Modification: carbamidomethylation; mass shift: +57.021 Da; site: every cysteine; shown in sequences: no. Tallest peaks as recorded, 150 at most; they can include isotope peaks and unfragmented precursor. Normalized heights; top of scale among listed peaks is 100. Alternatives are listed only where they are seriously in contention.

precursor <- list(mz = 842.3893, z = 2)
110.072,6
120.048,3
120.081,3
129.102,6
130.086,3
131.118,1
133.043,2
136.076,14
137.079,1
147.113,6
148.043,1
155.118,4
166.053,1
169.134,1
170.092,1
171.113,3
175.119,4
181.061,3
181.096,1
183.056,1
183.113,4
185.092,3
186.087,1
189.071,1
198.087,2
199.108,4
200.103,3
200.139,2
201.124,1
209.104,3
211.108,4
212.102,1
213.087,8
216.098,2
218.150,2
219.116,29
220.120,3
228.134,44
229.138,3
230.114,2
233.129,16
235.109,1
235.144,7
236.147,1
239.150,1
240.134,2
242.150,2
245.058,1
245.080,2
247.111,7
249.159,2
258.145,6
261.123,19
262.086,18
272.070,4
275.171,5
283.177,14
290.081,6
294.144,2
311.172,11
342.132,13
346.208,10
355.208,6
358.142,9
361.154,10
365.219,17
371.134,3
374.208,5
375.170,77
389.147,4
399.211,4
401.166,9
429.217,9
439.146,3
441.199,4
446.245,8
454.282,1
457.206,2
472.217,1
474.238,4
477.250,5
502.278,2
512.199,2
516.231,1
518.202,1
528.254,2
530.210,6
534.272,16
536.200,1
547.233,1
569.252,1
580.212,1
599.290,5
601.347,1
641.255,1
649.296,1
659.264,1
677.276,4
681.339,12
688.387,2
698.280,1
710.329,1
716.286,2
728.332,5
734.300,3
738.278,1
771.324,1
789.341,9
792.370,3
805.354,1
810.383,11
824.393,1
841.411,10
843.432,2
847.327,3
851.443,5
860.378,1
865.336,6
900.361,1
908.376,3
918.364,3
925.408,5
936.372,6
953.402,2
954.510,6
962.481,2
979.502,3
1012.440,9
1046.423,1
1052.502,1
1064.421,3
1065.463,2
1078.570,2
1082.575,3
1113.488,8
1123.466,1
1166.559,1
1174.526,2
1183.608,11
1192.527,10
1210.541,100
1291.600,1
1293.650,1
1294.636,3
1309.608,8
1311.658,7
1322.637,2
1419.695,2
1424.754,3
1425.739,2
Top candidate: LNM[Oxidation]VPTSDEFGMAQK (99%)
Modifications: oxidation on M3; Molecular formula: C71H114N18O25S2; Calculated mass: 1682.7644 Da; Cleavages seen: 13 of 14; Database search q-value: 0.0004; Source protein: Isochorismatase domain-containing protein 1 (LOC118280026, A0A9R0DIW2); Measured neutral mass: 1682.764 Da
What each peak is: 147.113 = y1, 275.171 = y2, 346.208 = y3, 477.250 = y4, 534.272 = y5, 681.339 = y6, 810.383 = y7, 925.408 = y8, 1012.440 = y9, 1113.488 = y10, 1210.541 = y11, 1309.608 = y12, 228.134 = b2, 375.170 = b3, 474.238 = b4, 129.102 = y1-H2O, 130.086 = y1-NH3, 258.145 = y2-NH3, 792.370 = y7-H2O, 908.376 = y8-NH3, 1192.527 = y11-H2O, 1291.600 = y12-H2O, 211.108 = b2-NH3, 311.172 = b3-CH4SO, 358.142 = b3-NH3, 200.139 = a2, 446.245 = a4, 171.113 = internal PT-CO, 181.096 = internal PT-H2O, 189.071 = internal GM, 199.108 = internal PT, 200.103 = internal AQ, 219.116 = internal M[Oxidation]V-CO, 247.111 = internal M[Oxidation]V, 262.086 = internal NM[Oxidation], 361.154 = internal NM[Oxidation]V, 401.166 = internal PTSD, 530.210 = internal PTSDE, 677.276 = internal PTSDEF, 120.081 = F immonium, 220.120 = internal M[Oxidation]V-CO isotope, 229.138 = b2 isotope

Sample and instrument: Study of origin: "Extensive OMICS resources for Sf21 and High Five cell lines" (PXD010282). Organisms in this study: Spodoptera frugiperda and Trichoplusia ni. Recorded for this sample: strain: Sf21; material: cells; extract: tryptic peptides, high pH reversed-phase prefractionated; method: MaxQuant Andromeda peak list, HCD FTMS. The proteins underwent trypsin digestion. Fragments with a clear isotope pattern were recalculated as singly charged ions.